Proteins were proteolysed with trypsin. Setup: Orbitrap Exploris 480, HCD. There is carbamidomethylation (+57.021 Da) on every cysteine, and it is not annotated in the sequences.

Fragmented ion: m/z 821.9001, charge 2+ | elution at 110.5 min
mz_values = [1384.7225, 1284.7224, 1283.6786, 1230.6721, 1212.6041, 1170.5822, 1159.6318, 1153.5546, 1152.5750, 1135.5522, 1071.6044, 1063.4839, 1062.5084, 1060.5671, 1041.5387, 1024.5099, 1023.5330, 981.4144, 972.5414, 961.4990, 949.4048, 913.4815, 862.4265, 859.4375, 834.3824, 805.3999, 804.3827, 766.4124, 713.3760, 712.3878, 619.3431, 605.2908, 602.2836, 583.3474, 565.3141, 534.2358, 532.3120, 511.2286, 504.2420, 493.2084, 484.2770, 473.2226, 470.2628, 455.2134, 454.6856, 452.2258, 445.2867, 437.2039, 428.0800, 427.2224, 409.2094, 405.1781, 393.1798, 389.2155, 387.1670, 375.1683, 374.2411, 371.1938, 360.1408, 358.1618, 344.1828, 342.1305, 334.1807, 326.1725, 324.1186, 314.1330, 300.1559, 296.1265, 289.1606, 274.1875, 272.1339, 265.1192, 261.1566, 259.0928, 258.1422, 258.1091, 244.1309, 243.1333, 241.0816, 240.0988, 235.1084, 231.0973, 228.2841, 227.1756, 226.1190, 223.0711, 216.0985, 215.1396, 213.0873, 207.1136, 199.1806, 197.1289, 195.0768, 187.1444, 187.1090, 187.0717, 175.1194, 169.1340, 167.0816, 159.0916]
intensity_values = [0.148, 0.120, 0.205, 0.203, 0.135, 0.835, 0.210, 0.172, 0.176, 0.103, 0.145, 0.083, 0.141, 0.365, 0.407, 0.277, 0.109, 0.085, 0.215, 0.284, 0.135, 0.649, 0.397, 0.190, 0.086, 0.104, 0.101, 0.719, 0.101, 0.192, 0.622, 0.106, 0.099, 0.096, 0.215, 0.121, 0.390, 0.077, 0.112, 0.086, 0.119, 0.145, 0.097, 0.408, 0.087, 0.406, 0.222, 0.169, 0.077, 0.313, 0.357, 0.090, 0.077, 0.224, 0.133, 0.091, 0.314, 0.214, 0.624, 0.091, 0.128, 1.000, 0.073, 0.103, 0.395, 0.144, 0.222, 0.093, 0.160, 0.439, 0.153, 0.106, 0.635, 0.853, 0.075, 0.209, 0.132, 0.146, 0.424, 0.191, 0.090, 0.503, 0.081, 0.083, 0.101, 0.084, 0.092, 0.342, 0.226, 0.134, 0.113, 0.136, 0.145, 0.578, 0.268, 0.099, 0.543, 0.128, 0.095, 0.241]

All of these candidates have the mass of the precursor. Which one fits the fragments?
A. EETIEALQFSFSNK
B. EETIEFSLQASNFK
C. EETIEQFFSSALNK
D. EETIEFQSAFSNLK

The answer is C, EETIEQFFSSALNK. b and y ions that find a matching peak: 8 for A, 7 for B, 13 for C and 9 for D.

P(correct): 99%
Explained peaks:
342.1305 → b3-18
259.0928 → b2
1170.5822 → y10
766.4124 → y7
913.4815 → y8
261.1566 → y2
360.1408 → b3
619.3431 → y6
187.1444 → TI-28 internal
231.0973 → a2
241.0816 → b2-18
455.2134 → b4-18
1041.5387 → y9
532.3120 → y5
215.1396 → TI internal
374.2411 → y3
1024.5099 → y9-17
371.1938 → IEQ internal
258.1091 → EQ internal
1283.6786 → y11
240.0988 → EQ-18 internal
1152.5750 → y10-18
1153.5546 → y10-17
1384.7225 → y12
243.1333 → IE internal
473.2226 → b4
197.1289 → TI-18 internal
207.1136 → FS-28 internal
387.1670 → EQF-18 internal
244.1309 → y2-17
344.1828 → ETI internal
1023.5330 → y9-18
326.1725 → ETI-18 internal
235.1084 → FS internal
405.1781 → EQF internal
393.1798 → FSSA internal